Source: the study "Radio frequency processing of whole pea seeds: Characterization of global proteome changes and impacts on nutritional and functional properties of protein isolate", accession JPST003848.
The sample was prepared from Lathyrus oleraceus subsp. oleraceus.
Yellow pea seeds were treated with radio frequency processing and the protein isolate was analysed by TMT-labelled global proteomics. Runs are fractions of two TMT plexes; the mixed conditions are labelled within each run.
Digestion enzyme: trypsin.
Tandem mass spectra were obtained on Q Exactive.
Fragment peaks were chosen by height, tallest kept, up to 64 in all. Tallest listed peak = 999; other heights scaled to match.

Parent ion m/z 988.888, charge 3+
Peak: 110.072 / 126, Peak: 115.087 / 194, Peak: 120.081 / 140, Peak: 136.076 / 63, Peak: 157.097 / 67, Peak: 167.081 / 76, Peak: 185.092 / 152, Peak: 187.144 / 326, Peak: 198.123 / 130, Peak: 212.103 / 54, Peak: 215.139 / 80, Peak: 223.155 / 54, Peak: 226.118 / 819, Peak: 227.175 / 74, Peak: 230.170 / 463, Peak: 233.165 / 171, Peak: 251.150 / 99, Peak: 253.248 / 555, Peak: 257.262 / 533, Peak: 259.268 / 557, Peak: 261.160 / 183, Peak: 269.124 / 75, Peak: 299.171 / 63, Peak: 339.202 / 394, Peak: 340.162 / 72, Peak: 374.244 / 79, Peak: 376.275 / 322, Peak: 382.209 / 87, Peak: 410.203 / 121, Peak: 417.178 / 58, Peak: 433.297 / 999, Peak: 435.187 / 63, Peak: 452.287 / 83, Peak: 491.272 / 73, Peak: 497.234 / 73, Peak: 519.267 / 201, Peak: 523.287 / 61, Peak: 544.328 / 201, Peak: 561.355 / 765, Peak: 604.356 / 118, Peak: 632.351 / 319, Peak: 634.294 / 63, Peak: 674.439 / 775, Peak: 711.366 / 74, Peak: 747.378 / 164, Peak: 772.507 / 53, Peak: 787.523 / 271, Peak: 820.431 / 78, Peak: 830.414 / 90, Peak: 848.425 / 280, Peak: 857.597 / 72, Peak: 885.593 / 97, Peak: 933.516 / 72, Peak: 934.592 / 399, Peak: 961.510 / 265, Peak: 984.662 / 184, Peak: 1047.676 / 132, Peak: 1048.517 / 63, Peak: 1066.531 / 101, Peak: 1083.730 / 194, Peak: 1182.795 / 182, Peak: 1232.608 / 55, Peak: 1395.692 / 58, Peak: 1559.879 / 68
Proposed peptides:
  TIDPNGLHLPSYSPSPQLIFIIQGK(tmt): 99%
PTMs: a TMT 6/10/11-plex tag on K25
Elemental formula: C135[13C]4H219N32[15N]O38
Calculated monoisotopic mass: 2963.6323 Da
Intensity explained: 73%
Cleavages seen: 12 of 24
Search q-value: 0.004
Neutral mass: 2963.642 Da
Order taken from the database: T1-I2, D3-L7, P10-S13, P14-L18
Assigned peaks:
110.072	imm H
120.081	imm F
136.076	imm Y
157.097	PS-CO internal
167.081	PS-H2O internal
185.092	PS internal
187.144	a2
198.123	PQ-CO internal
212.103	PN internal
215.139	b2
223.155	LH-CO internal
226.118	PQ internal
227.175	LI internal
230.170	tag ion
233.165	IF-CO internal
251.150	LH internal
261.160	IF internal
269.124	PNG internal
299.171	IQG internal
339.202	PQL internal
374.244	LIF internal
376.275	y1
382.209	PNGL internal
410.203	PSPQ internal
433.297	y2
435.187	PSYS internal
452.287	PQLI internal
519.267	PNGLH internal
523.287	PSPQL internal
544.328	y3-NH3
561.355	y3
632.351	PNGLHL internal
674.439	y4
711.366	b7
787.523	y5
820.431	a8
830.414	b8-H2O
848.425	b8
933.516	a9
934.592	y6
961.510	b9
1047.676	y7
1395.692	b13